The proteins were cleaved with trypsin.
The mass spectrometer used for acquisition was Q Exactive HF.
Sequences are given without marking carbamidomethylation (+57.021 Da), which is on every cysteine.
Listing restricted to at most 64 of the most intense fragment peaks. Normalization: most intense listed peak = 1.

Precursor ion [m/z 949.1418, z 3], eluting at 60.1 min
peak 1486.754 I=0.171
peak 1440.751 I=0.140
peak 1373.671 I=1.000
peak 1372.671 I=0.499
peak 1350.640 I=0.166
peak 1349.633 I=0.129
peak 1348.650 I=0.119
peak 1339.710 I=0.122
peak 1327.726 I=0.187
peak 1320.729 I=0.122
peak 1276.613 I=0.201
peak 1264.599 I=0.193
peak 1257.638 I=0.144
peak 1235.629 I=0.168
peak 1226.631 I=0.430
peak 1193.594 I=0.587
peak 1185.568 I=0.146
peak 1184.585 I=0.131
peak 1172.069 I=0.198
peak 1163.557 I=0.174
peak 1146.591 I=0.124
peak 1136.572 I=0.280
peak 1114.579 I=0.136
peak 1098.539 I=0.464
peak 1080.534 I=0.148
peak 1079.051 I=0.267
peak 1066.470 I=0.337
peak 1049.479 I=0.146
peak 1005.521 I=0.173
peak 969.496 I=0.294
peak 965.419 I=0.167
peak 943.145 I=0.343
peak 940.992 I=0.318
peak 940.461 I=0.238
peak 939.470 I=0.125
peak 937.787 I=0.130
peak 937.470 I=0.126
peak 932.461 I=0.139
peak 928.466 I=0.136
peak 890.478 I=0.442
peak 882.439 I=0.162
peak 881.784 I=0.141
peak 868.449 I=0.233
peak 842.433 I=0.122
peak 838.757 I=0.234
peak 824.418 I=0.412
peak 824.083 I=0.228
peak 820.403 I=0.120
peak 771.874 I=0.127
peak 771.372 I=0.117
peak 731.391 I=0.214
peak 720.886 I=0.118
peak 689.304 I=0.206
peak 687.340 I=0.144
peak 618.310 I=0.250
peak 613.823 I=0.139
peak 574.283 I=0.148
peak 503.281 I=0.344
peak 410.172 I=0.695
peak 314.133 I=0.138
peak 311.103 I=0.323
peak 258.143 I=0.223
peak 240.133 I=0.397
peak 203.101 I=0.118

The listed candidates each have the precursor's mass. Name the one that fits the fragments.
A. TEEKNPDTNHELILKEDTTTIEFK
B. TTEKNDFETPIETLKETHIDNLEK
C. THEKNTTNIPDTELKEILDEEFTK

TTEKNDFETPIETLKETHIDNLEK, labeled B.

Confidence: secure
Fragment ions:
b2 203.101
y2-H2O 258.143
b3-H2O 314.133
b7-NH3²⁺ 410.172
y4 503.281
b5 574.283
y10²⁺ 613.823
y5 618.310
b6 689.304
y12²⁺ 720.886
y6 731.391
y21³⁺ 838.757
y7 868.449
y15²⁺ 890.478
y16²⁺ 940.992
prec-H2O³⁺ 943.145
b8 965.419
y8 969.496
y17²⁺ 1005.521
b9 1066.470
y18²⁺ 1079.051
y9-H2O 1080.534
y9 1098.539
b19²⁺ 1114.579
y19²⁺ 1136.572
b20-NH3²⁺ 1163.557
b20²⁺ 1172.069
y20-H2O²⁺ 1184.585
y20²⁺ 1193.594
y10 1226.631
y21²⁺ 1257.638
b11 1276.613
y11 1339.710
y23²⁺ 1372.671
y12 1440.751